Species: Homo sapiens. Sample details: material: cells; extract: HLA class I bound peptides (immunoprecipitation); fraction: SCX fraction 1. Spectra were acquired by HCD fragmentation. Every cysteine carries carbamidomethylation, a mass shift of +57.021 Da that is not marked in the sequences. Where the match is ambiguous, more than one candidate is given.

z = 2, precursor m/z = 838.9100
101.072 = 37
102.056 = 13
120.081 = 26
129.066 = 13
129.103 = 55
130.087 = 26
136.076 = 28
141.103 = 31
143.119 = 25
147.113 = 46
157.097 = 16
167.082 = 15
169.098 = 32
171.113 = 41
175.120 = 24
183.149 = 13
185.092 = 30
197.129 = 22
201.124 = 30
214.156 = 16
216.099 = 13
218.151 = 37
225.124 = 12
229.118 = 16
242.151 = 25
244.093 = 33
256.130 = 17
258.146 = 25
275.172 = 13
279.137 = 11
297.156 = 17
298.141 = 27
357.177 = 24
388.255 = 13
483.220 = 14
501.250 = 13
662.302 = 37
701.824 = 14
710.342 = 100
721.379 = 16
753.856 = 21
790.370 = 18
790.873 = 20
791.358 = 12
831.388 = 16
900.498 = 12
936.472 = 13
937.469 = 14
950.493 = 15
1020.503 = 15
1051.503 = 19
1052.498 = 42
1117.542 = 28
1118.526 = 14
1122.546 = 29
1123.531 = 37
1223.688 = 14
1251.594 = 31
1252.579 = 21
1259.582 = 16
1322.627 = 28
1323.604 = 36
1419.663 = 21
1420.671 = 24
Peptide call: GLSPAQADSQ(deam)FLENAK (about even, 50%); or GLSPAQADSQFLEN(deam)AK (about even, 45%)
The doubt is over which residue is modified.
Organism: Homo sapiens | Neutral mass: 1675.805 Da
Marked peaks (top candidate):
101.072 = 37 (imm. Q)
102.056 = 13 (imm. E)
120.081 = 26 (imm. F)
129.066 = 13 (?)
129.103 = 55 (y1-H2O)
130.087 = 26 (y1-NH3)
136.076 = 28 (?)
141.103 = 31 (?)
143.119 = 25 (a2)
147.113 = 46 (y1)
157.097 = 16 (?)
167.082 = 15 (?)
169.098 = 32 (?)
171.113 = 41 (b2)
175.120 = 24 (?)
183.149 = 13 (?)
185.092 = 30 (?)
197.129 = 22 (?)
201.124 = 30 (y2-NH3)
214.156 = 16 (?)
216.099 = 13 (?)
218.151 = 37 (y2)
225.124 = 12 (?)
229.118 = 16 (?)
242.151 = 25 (?)
244.093 = 33 (?)
256.130 = 17 (int(SPA))
258.146 = 25 (b3)
275.172 = 13 (?)
279.137 = 11 (?)
297.156 = 17 (int(PAQ))
298.141 = 27 (?)
357.177 = 24 (int(LEN))
388.255 = 13 (?)
483.220 = 14 (int(PAQAD))
501.250 = 13 (?)
662.302 = 37 (?)
701.824 = 14 (y13-NH3²⁺)
710.342 = 100 (y13²⁺)
721.379 = 16 (y6)
753.856 = 21 (y14²⁺)
790.370 = 18 (?)
790.873 = 20 (?)
791.358 = 12 (?)
831.388 = 16 (?)
900.498 = 12 (?)
936.472 = 13 (?)
937.469 = 14 (y8)
950.493 = 15 (?)
1020.503 = 15 (?)
1051.503 = 19 (?)
1052.498 = 42 (y9)
1117.542 = 28 (?)
1118.526 = 14 (?)
1122.546 = 29 (?)
1123.531 = 37 (y10)
1223.688 = 14 (?)
1251.594 = 31 (y11)
1252.579 = 21 (?)
1259.582 = 16 (?)
1322.627 = 28 (y12)
1323.604 = 36 (?)
1419.663 = 21 (y13)
1420.671 = 24 (y13 isotope)